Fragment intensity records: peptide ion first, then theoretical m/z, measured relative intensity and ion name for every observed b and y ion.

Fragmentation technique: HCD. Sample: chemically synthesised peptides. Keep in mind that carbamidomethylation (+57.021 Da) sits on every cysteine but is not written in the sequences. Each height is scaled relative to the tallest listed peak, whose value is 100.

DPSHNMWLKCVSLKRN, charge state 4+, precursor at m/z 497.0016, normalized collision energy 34
133.0608 ... 40 [y(1)], 209.1321 ... 4 [y(3)^2], 213.0870 ... 28 [b(2)], 265.6741 ... 10 [y(4)^2]
276.1141 ... 8 [b(5)^2], 289.1619 ... 16 [y(2)], 300.1190 ... 10 [b(3)], 309.1901 ... 12 [y(5)^2]
335.5272 ... 4 [y(8)^3], 341.6343 ... 2 [b(6)^2], 358.7243 ... 6 [y(6)^2], 373.2219 ... 10 [y(9)^3]
417.2568 ... 44 [y(3)], 434.6740 ... 8 [b(7)^2], 437.1779 ... 8 [b(4)], 438.7396 ... 56 [y(7)^2]
478.9285 ... 12 [y(11)^3], 502.7871 ... 100 [y(8)^2], 516.9427 ... 14 [y(12)^3], 530.3409 ... 24 [y(4)]
551.2208 ... 16 [b(5)], 559.3292 ... 76 [y(9)^2], 562.6291 ... 64 [y(13)^3], 591.6398 ... 90 [y(14)^3]
617.3729 ... 48 [y(5)], 623.9907 ... 8 [y(15)^3], 652.3688 ... 32 [y(10)^2], 682.2614 ... 18 [b(6)]
716.4413 ... 18 [y(6)], 717.8890 ... 12 [y(11)^2], 774.9105 ... 22 [y(12)^2], 868.3406 ... 4 [b(7)]
876.4720 ... 30 [y(7)], 1004.5670 ... 4 [y(8)]

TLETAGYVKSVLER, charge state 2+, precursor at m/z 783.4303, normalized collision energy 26
175.1190 ... 21 [y(1)], 215.1390 ... 37 [b(2)], 344.1816 ... 23 [b(3)], 417.2456 ... 10 [y(3)]
445.2293 ... 12 [b(4)], 497.2900 ... 3 [y(8)^2], 516.2664 ... 3 [b(5)], 516.3140 ... 2 [y(4)]
525.8007 ... 15 [y(9)^2], 561.3193 ... 17 [y(10)^2], 573.2878 ... 7 [b(6)], 603.3461 ... 32 [y(5)]
611.8431 ... 66 [y(11)^2], 676.3644 ... 100 [y(12)^2], 731.4410 ... 47 [y(6)], 732.9065 ... 19 [y(13)^2]
736.3512 ... 11 [b(7)], 830.5094 ... 50 [y(7)], 835.4196 ... 4 [b(8)], 993.5728 ... 23 [y(8)]
1050.5942 ... 89 [y(9)], 1121.6313 ... 41 [y(10)], 1222.6790 ... 35 [y(11)], 1351.7216 ... 28 [y(12)]
1391.7417 ... 4 [b(13)]

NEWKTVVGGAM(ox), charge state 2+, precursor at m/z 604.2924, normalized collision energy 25
166.0532 ... 100 [y(1)], 237.0903 ... 38 [y(2)], 244.0928 ... 25 [b(2)], 294.1118 ... 11 [y(3)]
351.1333 ... 50 [y(4)], 430.1721 ... 12 [b(3)], 450.2017 ... 19 [y(5)], 482.7497 ... 5 [y(9)^2]
549.2701 ... 3 [y(6)], 558.2671 ... 5 [b(4)], 650.3178 ... 5 [y(7)], 758.3832 ... 10 [b(6)]
778.4128 ... 15 [y(8)], 857.4516 ... 23 [b(7)], 964.4921 ... 33 [y(9)], 971.4945 ... 5 [b(9)]
1042.5316 ... 18 [b(10)], 1093.5347 ... 3 [y(10)]

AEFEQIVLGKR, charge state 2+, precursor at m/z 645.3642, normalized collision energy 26
175.1190 ... 13 [y(1)], 201.0870 ... 32 [b(2)], 303.2139 ... 4 [y(2)], 348.1554 ... 15 [b(3)]
360.2354 ... 31 [y(3)], 407.2689 ... 5 [y(7)^2], 471.7902 ... 13 [y(8)^2], 473.3195 ... 27 [y(4)]
477.1980 ... 12 [b(4)], 545.3244 ... 100 [y(9)^2], 572.3879 ... 49 [y(5)], 605.2566 ... 10 [b(5)]
609.8457 ... 12 [y(10)^2], 685.4719 ... 38 [y(6)], 718.3406 ... 13 [b(6)], 813.5305 ... 41 [y(7)]
817.4091 ... 10 [b(7)], 930.4931 ... 6 [b(8)], 942.5731 ... 27 [y(8)], 987.5146 ... 1 [b(9)]
1089.6415 ... 23 [y(9)]

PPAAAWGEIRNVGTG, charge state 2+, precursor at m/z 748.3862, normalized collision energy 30
177.0870 ... 8 [y(2)], 195.1128 ... 22 [b(2)], 234.1084 ... 4 [y(3)], 266.1499 ... 44 [b(3)]
333.1768 ... 6 [y(4)], 337.1870 ... 51 [b(4)], 408.2242 ... 51 [b(5)], 525.2800 ... 12 [b(10)^2]
582.3015 ... 14 [b(11)^2], 603.3209 ... 16 [y(6)], 631.8356 ... 21 [b(12)^2], 651.3250 ... 9 [b(7)]
660.3464 ... 11 [b(13)^2], 699.8599 ... 90 [y(14)^2], 710.8702 ... 19 [b(14)^2], 716.4050 ... 46 [y(7)]
780.3675 ... 20 [b(8)], 845.4476 ... 15 [y(8)], 893.4516 ... 8 [b(9)], 902.4690 ... 100 [y(9)]
1088.5483 ... 93 [y(10)], 1159.5854 ... 60 [y(11)], 1230.6226 ... 46 [y(12)], 1301.6597 ... 38 [y(13)]
1398.7124 ... 54 [y(14)]

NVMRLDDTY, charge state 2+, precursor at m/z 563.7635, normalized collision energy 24
182.0812 ... 60 [y(1)], 214.1186 ... 36 [b(2)], 283.1288 ... 20 [y(2)], 345.1591 ... 3 [b(3)]
398.1558 ... 2 [y(3)], 422.7027 ... 4 [b(7)^2], 473.2266 ... 23 [b(8)^2], 501.2602 ... 7 [b(4)]
506.7420 ... 3 [y(8)^2], 513.1827 ... 1 [y(4)], 614.3443 ... 7 [b(5)], 626.2668 ... 2 [y(5)]
729.3712 ... 11 [b(6)], 782.3679 ... 10 [y(6)], 844.3982 ... 31 [b(7)], 913.4084 ... 100 [y(7)]
945.4459 ... 67 [b(8)], 1012.4768 ... 3 [y(8)]

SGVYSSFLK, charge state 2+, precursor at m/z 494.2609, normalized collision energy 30
145.0608 ... 11 [b(2)], 147.1128 ... 9 [y(1)], 244.1292 ... 20 [b(3)], 260.1969 ... 9 [y(2)]
372.7000 ... 4 [y(6)^2], 407.2653 ... 5 [y(3)], 422.2342 ... 2 [y(7)^2], 581.3293 ... 41 [y(5)]
744.3926 ... 100 [y(6)], 843.4611 ... 10 [y(7)], 900.4825 ... 7 [y(8)]

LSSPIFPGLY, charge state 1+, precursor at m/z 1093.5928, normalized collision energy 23
385.2082 ... 1 [b(4)], 449.2395 ... 100 [y(4)], 498.2922 ... 4 [b(5)], 596.3079 ... 41 [y(5)]
645.3607 ... 45 [b(6)], 742.4134 ... 4 [b(7)], 799.4349 ... 5 [b(8)], 806.4447 ... 24 [y(7)]
893.4767 ... 9 [y(8)], 912.5189 ... 27 [b(9)]

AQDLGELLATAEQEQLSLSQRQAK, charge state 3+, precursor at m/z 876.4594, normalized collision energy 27
147.1128 ... 2 [y(1)], 200.1030 ... 34 [b(2)], 315.1299 ... 56 [b(3)], 428.2140 ... 10 [b(4)]
459.2618 ... 1 [y(8)^2], 485.2354 ... 4 [b(5)], 614.2780 ... 8 [b(6)], 630.3682 ... 2 [y(5)]
644.3544 ... 2 [y(11)^2], 708.3837 ... 3 [y(12)^2], 717.4002 ... 5 [y(6)], 727.3621 ... 11 [b(7)]
772.9050 ... 5 [y(13)^2], 808.4235 ... 14 [y(14)^2], 830.4843 ... 4 [y(7)], 840.4462 ... 5 [b(8)]
858.9474 ... 33 [y(15)^2], 894.4659 ... 78 [y(16)^2], 911.4833 ... 2 [b(9)], 917.5163 ... 7 [y(8)]
951.0080 ... 65 [y(17)^2], 1007.5500 ... 47 [y(18)^2], 1030.6003 ... 3 [y(9)], 1072.0713 ... 25 [y(19)^2]
1100.5820 ... 100 [y(20)^2], 1157.1240 ... 23 [y(21)^2], 1205.6140 ... 3 [b(22)^2], 1214.6376 ... 70 [y(22)^2]
1287.7015 ... 3 [y(11)], 1415.7601 ... 2 [y(12)], 1544.8027 ... 1 [y(13)], 1716.8875 ... 2 [y(15)]

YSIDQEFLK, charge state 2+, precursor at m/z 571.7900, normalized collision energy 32
147.1128 ... 19 [y(1)], 251.1026 ... 52 [b(2)], 260.1969 ... 13 [y(2)], 390.2003 ... 2 [y(6)^2]
407.2653 ... 23 [y(3)], 446.7424 ... 4 [y(7)^2], 479.2137 ... 3 [b(4)], 536.3079 ... 14 [y(4)]
664.3665 ... 33 [y(5)], 779.3934 ... 100 [y(6)], 892.4775 ... 86 [y(7)], 979.5095 ... 92 [y(8)]

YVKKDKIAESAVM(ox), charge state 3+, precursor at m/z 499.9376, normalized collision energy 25
166.0532 ... 82 [y(1)], 263.1390 ... 4 [b(2)], 265.1216 ... 10 [y(2)], 381.7291 ... 1 [b(6)^2]
438.2711 ... 2 [b(7)^2], 473.7896 ... 2 [b(8)^2], 538.3110 ... 3 [b(9)^2], 581.8270 ... 3 [b(10)^2]
617.3455 ... 45 [b(11)^2], 618.3369 ... 13 [y(11)^2], 666.8797 ... 100 [b(12)^2], 667.8710 ... 35 [y(12)^2]
875.5349 ... 2 [b(7)]

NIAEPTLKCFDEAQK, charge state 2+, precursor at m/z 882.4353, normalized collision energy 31
147.1128 ... 11 [y(1)], 228.1343 ... 91 [b(2)], 275.1714 ... 10 [y(2)], 299.1714 ... 56 [b(3)]
346.2085 ... 12 [y(3)], 428.2140 ... 19 [b(4)], 475.2511 ... 18 [y(4)], 513.2397 ... 2 [y(8)^2]
569.7817 ... 2 [y(9)^2], 590.2780 ... 5 [y(5)], 620.3055 ... 3 [y(10)^2], 626.3144 ... 2 [b(6)]
668.8319 ... 65 [y(11)^2], 733.3532 ... 9 [y(12)^2], 737.3464 ... 8 [y(6)], 739.3985 ... 3 [b(7)]
768.8718 ... 26 [y(13)^2], 825.4138 ... 5 [y(14)^2], 897.3771 ... 29 [y(7)], 1025.4720 ... 21 [y(8)]
1138.5562 ... 10 [y(9)], 1239.6038 ... 8 [y(10)], 1289.6195 ... 7 [b(11)], 1336.6566 ... 100 [y(11)]
1418.6620 ... 3 [b(12)], 1465.6991 ... 14 [y(12)], 1489.6991 ... 3 [b(13)], 1536.7363 ... 24 [y(13)]
1617.7577 ... 2 [b(14)]